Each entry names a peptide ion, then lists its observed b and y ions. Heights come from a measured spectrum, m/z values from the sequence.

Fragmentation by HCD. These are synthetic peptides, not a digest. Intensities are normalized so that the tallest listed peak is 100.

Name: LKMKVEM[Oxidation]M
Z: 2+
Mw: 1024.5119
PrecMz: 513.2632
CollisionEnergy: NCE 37
data:
  150.058: 21.00  # y1
  242.186: 29.00  # b2
  297.094: 60.01  # y2
  373.227: 21.00  # b3
  426.136: 16.00  # y3
  456.721: 20.00  # y7^2
  501.322: 5.00  # b4
  525.205: 14.00  # y4
  653.300: 43.99  # y5
  729.433: 11.00  # b6
  784.340: 100.00  # y6
  912.435: 24.00  # y7

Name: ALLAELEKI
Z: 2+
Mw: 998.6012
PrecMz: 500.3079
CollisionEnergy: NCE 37
data:
  132.102: 4.00  # y1
  185.128: 100.00  # b2
  260.197: 60.99  # y2
  298.213: 15.00  # b3
  369.250: 2.00  # b4
  389.239: 20.00  # y3
  498.292: 2.00  # b5
  502.324: 15.00  # y4
  631.366: 14.00  # y5
  702.403: 32.01  # y6
  815.487: 17.00  # y7

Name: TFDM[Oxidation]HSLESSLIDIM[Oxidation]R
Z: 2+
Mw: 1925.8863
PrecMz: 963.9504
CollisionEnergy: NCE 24
data:
  435.238: 100.00  # y3
  550.265: 100.00  # y4
  648.245: 66.65  # b5
  708.861: 66.65  # y12^2
  735.277: 33.33  # b6
  782.379: 100.00  # y13^2
  839.892: 66.65  # y14^2
  848.361: 66.65  # b7
  863.466: 33.33  # y7
  950.498: 100.00  # y8
  977.403: 100.00  # b8
  1079.540: 66.65  # y9
  1192.624: 66.65  # y10
  1279.656: 100.00  # y11
  1377.635: 33.33  # b12

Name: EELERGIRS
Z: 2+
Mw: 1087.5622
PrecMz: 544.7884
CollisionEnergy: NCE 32
data:
  259.092: 34.62  # b2
  262.151: 11.54  # y2
  294.682: 50.00  # y5^2
  372.177: 3.85  # b3
  415.746: 73.10  # y7^2
  432.257: 38.45  # y4
  480.267: 65.38  # y8^2
  492.267: 100.00  # b8^2
  657.320: 11.54  # b5
  827.426: 11.54  # b7

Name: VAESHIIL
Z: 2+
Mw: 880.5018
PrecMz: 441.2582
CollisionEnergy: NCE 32
data:
  132.102: 52.00  # y1
  171.113: 74.02  # b2
  245.186: 20.00  # y2
  262.627: 14.00  # b5^2
  319.169: 11.00  # b6^2
  495.329: 11.00  # y4
  524.246: 100.00  # b5
  582.361: 21.00  # y5
  637.330: 81.01  # b6
  711.404: 20.00  # y6
  750.414: 12.00  # b7
  782.441: 46.00  # y7

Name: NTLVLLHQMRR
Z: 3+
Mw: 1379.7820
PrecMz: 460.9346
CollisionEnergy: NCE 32
data:
  175.119: 18.99  # y1
  216.098: 14.00  # b2
  295.663: 2.00  # y4^2
  329.182: 3.00  # b3
  364.193: 14.00  # y5^2
  420.735: 23.00  # y6^2
  462.261: 1.00  # y3
  477.277: 64.01  # y7^2
  526.811: 100.00  # y8^2
  583.353: 77.00  # y9^2
  590.319: 4.00  # y4
  633.877: 13.00  # y10^2
  727.378: 3.00  # y5
  953.546: 2.00  # y7

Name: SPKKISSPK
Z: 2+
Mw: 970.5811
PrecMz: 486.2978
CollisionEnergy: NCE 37
data:
  147.113: 18.01  # y1
  185.092: 37.99  # b2
  244.166: 77.00  # y2
  313.187: 17.00  # b3
  321.203: 4.00  # b6^2
  330.208: 3.00  # y6^2
  331.198: 17.00  # y3
  394.255: 33.01  # y7^2
  413.245: 4.00  # b8^2
  418.230: 24.00  # y4
  441.282: 10.00  # b4
  442.782: 62.99  # y8^2
  531.314: 48.00  # y5
  554.366: 12.00  # b5
  641.398: 21.00  # b6
  659.409: 100.00  # y6
  728.430: 18.99  # b7
  787.504: 52.00  # y7
  825.483: 2.00  # b8
  884.556: 5.00  # y8

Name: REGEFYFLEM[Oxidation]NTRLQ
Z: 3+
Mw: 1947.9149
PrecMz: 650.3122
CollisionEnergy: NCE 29
data:
  147.076: 24.00  # y1
  260.160: 17.00  # y2
  310.145: 1.00  # b5^2
  389.697: 6.00  # y6^2
  391.677: 6.00  # b6^2
  416.262: 18.01  # y3
  454.219: 5.00  # y7^2
  465.211: 15.00  # b7^2
  472.215: 8.00  # b4
  510.761: 7.00  # y8^2
  517.309: 20.00  # y4
  521.753: 6.00  # b8^2
  584.295: 3.00  # y9^2
  586.275: 3.00  # b9^2
  619.283: 41.99  # b5
  631.352: 43.99  # y5
  767.338: 2.00  # b12^2
  778.388: 48.00  # y6
  782.347: 100.00  # b6
  845.388: 35.01  # b13^2
  901.930: 9.00  # b14^2
  907.430: 56.98  # y7
  929.415: 100.00  # b7
  1020.514: 21.00  # y8
  1042.499: 29.00  # b8
  1167.583: 5.00  # y9
  1171.542: 14.00  # b9
  1318.577: 1.00  # b10

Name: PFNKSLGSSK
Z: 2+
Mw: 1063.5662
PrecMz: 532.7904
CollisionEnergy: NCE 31
data:
  147.113: 22.00  # y1
  234.145: 13.00  # y2
  245.128: 32.01  # b2
  321.177: 5.00  # y3
  359.171: 18.99  # b3
  378.198: 17.00  # y4
  410.730: 13.00  # y8^2
  484.264: 54.98  # y9^2
  487.266: 4.00  # b4
  491.282: 12.00  # y5
  578.314: 47.00  # y6
  706.409: 37.01  # y7
  820.452: 100.00  # y8
  831.436: 5.00  # b8
  967.521: 54.98  # y9

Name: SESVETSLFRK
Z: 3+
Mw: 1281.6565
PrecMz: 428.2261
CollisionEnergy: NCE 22
data:
  217.082: 21.00  # b2
  376.227: 3.00  # y6^2
  440.748: 8.00  # y7^2
  450.282: 3.00  # y3
  490.282: 6.00  # y8^2
  533.798: 100.00  # y9^2
  563.366: 2.00  # y4
  598.320: 8.00  # y10^2
  650.398: 5.00  # y5
  751.446: 5.00  # y6
  880.489: 7.00  # y7

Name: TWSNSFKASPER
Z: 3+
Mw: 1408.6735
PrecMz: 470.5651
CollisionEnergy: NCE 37
data:
  175.119: 32.01  # y1
  201.111: 2.00  # y3^2
  288.134: 11.00  # b2
  304.162: 2.00  # y2
  344.193: 9.00  # y6^2
  401.214: 25.00  # y3
  417.727: 4.00  # y7^2
  461.243: 9.00  # y8^2
  488.246: 43.99  # y4
  518.265: 6.00  # y9^2
  553.767: 2.00  # b10^2
  559.283: 100.00  # y5
  561.781: 21.00  # y10^2
  618.288: 2.00  # b11^2
  654.820: 1.00  # y11^2
  687.378: 43.99  # y6
  834.447: 16.00  # y7
  921.479: 15.00  # y8
  1035.522: 3.00  # y9
  1122.554: 3.00  # y10

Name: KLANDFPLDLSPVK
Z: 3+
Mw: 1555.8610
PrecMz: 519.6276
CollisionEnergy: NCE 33
data:
  147.113: 13.00  # y1
  242.186: 4.00  # b2
  246.181: 4.00  # y2
  271.650: 3.00  # b5^2
  313.223: 3.00  # b3
  343.234: 54.00  # y3
  345.184: 2.00  # b6^2
  393.711: 3.00  # b7^2
  427.266: 4.00  # b4
  430.266: 31.01  # y4
  434.761: 50.00  # y8^2
  542.293: 100.00  # b5
  543.350: 20.00  # y5
  658.377: 85.99  # y6
  689.362: 93.99  # b6
  771.461: 46.00  # y7
  868.514: 60.99  # y8
  899.499: 2.00  # b8
  1014.525: 6.00  # b9

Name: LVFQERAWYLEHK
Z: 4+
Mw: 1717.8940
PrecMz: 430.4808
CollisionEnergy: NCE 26
data:
  147.113: 15.00  # y1
  213.160: 20.00  # b2
  263.653: 6.00  # y4^2
  284.172: 23.00  # y2
  413.214: 9.00  # y3
  453.898: 4.00  # y10^3
  488.287: 4.00  # b4
  502.921: 49.00  # y11^3
  526.298: 20.00  # y4
  535.944: 9.00  # y12^3
  551.793: 8.00  # y8^2
  616.315: 64.99  # y9^2
  680.344: 100.00  # y10^2
  689.362: 16.00  # y5
  753.878: 45.00  # y11^2